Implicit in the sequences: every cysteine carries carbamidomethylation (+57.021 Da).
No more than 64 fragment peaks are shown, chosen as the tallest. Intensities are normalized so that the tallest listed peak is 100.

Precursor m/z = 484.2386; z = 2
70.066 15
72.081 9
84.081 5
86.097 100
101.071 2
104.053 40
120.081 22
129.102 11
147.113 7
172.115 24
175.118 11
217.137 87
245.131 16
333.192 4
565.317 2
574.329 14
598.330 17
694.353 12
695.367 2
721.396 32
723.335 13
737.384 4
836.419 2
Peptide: MIENFWK (probable)
Chemical formula: C46H66N10O11S
Mass error: -0.7 ppm
Share of listed intensity explained: 68%
Bonds covered: 4 of 6
Organism: Pseudomonas putida
Observed mass: 966.463 Da
Order taken from the database: E3-F5
Fragment matches:
147.113 y1
333.192 y2
723.335 y5
836.419 y6
245.131 b2
129.102 y1-18
217.137 a2
84.081 Imm-K-17
86.097 Imm-L/I
104.053 Imm-M
120.081 Imm-F

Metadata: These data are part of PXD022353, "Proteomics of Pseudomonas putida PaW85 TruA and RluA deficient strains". The material is from Pseudomonas putida KT2440. Sample details: strain: PaW85 (KT2440 isogenic); material: whole cells; genotype: wild type; medium: M9 glucose + casamino acids; time: mid-log phase. Proteins were cut into peptides with trypsin. The instrument used was LTQ Orbitrap XL.